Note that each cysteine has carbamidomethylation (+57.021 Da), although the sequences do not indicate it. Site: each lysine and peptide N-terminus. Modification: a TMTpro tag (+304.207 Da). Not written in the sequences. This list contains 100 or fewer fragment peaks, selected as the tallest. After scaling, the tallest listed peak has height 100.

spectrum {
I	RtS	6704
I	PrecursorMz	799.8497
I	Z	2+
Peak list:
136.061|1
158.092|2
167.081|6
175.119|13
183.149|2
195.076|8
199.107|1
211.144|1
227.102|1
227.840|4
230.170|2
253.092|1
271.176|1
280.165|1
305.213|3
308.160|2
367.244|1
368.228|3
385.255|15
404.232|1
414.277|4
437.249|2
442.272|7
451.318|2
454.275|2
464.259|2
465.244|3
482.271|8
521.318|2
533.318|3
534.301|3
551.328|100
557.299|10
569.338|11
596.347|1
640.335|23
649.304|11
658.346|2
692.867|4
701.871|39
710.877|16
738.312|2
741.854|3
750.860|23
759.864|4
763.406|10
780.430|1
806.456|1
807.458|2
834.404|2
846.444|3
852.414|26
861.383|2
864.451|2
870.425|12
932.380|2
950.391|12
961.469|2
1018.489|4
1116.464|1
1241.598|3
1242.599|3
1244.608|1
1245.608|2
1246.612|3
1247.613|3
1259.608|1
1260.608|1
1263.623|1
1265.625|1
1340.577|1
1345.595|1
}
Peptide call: HDT(+79.97)PDPS(+79.97)PLR
Confidence: 0.99
Also possible: none found
Molecular formula: C56[13C]7H102N16[15N]2O26P2
Calculated monoisotopic mass: 1597.6863 Da
Mass error: -0.9 ppm
Share of listed intensity explained: 60%
Bonds covered: 6 of 9
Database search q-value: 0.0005
Residues whose order the peaks leave open: P4-D5, P6-S7, P8-L9
Identified fragments:
  158.09 y(1)-NH3
  175.12 y(1)
  183.15 int(PL-CO)
  211.14 int(PL)
  271.18 y(2)-NH3
  305.21 cleaved tag
  367.24 y(3)-H2O
  368.23 y(3)-NH3
  385.26 y(3)
  414.28 a(1)
  442.27 b(1)
  454.28 y(4)-H3PO4
  551.33 y(5)-H3PO4
  557.30 b(2)
  640.34 b(3)-H3PO4
  649.30 y(5)
  738.31 b(3)
  750.86 parent-H3PO4 2+
  763.41 y(7)-H3PO4
  852.41 b(5)-H3PO4
  861.38 y(7)
  932.38 b(5)-H2O
  950.39 b(5)
  1116.46 b(7)-H3PO4

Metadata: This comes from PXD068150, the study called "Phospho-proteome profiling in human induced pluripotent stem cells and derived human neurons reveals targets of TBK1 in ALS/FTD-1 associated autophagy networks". Taxonomy: Homo sapiens. Conditions of this sample: method: TMTpro 18-plex, Orbitrap HCD MS2. The proteins underwent trypsin digestion. Spectra were acquired by HCD fragmentation.